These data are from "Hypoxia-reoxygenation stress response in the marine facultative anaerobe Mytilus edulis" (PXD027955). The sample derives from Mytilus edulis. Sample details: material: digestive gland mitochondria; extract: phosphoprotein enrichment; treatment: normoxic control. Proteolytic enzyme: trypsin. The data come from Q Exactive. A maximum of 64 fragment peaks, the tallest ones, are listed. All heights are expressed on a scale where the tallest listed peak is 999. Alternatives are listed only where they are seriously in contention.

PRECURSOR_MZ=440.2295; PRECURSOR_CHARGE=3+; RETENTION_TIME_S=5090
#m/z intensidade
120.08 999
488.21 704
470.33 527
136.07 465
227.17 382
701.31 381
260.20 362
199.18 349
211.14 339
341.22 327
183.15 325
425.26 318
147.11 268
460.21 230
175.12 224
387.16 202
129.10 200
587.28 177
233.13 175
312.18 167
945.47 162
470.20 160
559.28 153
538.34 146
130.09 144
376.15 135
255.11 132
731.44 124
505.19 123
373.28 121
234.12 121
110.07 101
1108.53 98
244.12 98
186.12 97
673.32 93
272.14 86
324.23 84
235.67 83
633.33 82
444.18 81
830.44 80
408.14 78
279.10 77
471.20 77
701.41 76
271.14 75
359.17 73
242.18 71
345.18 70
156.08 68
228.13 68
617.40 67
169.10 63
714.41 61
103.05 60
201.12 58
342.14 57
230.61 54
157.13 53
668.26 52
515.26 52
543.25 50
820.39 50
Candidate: LPYDEYILHR, secure
Chemical formula: C62H91N15O17 | Calculated monoisotopic mass: 1317.6717 Da | Precursor error: -3.8 ppm | Residues the ladder does not order: L1-P2
Peaks accounted for:
175.12 y1
312.18 y2
425.26 y3
538.34 y4
701.41 y5
830.44 y6
945.47 y7
1108.53 y8
211.14 b2
183.15 a2
376.15 int PYD
408.14 int YDE
505.19 int PYDE
110.07 imm(H)
136.07 imm(Y)
Another precursor seems to contribute: DRDTVNFPILK, 3+, precursor 439.91. Ions: y1 147.11, y2 260.20, b2 272.14, y3 373.28, b3 387.16, y4 470.33, b4 488.21, b5 587.28, y5 617.40, y6 731.44